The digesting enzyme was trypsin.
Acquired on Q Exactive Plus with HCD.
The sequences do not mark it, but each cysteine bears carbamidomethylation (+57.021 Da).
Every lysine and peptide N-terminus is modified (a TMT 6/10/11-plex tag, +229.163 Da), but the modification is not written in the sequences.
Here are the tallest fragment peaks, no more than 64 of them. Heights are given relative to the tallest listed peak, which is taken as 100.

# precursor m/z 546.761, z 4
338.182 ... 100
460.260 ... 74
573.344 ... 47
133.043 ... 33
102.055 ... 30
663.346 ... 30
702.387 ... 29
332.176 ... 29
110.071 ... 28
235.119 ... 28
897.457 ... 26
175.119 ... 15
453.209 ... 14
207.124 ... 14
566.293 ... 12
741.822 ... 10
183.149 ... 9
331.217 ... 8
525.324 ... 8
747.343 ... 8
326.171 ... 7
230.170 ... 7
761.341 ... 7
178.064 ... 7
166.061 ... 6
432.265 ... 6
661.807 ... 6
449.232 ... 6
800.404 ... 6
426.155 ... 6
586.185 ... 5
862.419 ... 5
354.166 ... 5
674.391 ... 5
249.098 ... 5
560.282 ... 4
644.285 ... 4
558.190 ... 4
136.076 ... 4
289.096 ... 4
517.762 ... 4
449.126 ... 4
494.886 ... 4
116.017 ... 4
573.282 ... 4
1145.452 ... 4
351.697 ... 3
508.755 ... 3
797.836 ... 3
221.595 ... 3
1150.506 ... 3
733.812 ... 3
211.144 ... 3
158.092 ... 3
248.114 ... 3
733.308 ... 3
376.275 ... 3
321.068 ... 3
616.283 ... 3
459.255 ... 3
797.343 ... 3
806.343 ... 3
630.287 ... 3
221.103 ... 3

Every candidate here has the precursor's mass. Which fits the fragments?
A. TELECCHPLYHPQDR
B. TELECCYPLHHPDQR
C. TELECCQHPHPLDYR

C.

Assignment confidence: 99%
Annotation: y2+ at 338.182, b2+ at 460.260, b3+ at 573.344, imm(C(cam)) at 133.043, imm(E) at 102.055, y5+ at 663.346, b4+ at 702.387, y5++ at 332.176, imm(H) at 110.071, HP internal at 235.119, y7+ at 897.457, y1+ at 175.119, y3+ at 453.209, HP-CO internal at 207.124, y4+ at 566.293, y11++ at 741.822, PL-CO internal at 183.149, b1+ at 331.217, PLD internal at 326.171, tag ion at 230.170, b10++ at 761.341, a2+ at 432.265, y10++ at 661.807, y7++ at 449.232, y6+ at 800.404, CQH internal at 426.155, CCQH internal at 586.185, b5+ at 862.419, a4+ at 674.391, PHPLD internal at 560.282, b8++ at 644.285, imm(Y) at 136.076, CQ internal at 289.096, y8++ at 517.762, CCQ internal at 449.126, y11+++ at 494.886, y9-NH3++ at 573.282, y8-H2O++ at 508.755, y12-NH3++ at 797.836, b7+ at 1150.506, y11-NH3++ 13C at 733.812, PL internal at 211.144, y1-NH3+ at 158.092, y11-NH3++ at 733.308, CC internal at 321.068, b13+++ at 616.283, y12-H2O++ at 797.343, y12++ at 806.343